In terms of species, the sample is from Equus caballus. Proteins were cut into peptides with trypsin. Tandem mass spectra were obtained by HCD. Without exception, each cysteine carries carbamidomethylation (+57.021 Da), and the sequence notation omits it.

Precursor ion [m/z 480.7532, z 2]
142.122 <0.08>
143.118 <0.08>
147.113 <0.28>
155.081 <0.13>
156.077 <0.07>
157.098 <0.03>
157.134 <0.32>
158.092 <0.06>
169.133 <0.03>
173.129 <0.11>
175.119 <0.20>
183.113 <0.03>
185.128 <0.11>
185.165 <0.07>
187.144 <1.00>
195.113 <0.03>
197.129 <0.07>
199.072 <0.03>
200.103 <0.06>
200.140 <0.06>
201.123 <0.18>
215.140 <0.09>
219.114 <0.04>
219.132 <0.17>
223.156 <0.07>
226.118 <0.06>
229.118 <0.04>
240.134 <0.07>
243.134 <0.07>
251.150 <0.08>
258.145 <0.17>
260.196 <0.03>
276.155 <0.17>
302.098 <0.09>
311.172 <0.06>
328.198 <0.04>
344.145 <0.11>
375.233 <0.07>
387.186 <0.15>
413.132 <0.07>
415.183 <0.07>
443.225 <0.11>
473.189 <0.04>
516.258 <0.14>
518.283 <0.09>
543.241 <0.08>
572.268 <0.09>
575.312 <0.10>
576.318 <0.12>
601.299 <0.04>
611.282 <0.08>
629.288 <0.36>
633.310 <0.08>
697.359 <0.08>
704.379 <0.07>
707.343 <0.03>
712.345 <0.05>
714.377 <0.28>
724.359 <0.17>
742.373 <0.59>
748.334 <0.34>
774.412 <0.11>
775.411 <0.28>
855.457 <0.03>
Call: KAQDEGLLS (99%)
Modifications: none
Formula: C40H69N11O16
Monoisotopic mass: 959.4924 Da
Precursor neutral mass: 959.492 Da
Specificity: one end was not made by the enzyme
Order not fixed by the main ion series: K1-A2
Fragment assignments: 183.113 b2-NH3 | 200.140 b2 | 201.123 y2-H2O | 219.132 y2 | 302.098 DEG internal | 311.172 b3-NH3 | 328.198 b3 | 415.183 DEGL internal | 443.225 b4 | 518.283 y5 | 572.268 b5 | 611.282 b6-H2O | 629.288 b6 | 633.310 y6 | 714.377 a7 | 724.359 b7-H2O | 742.373 b7 | 855.457 b8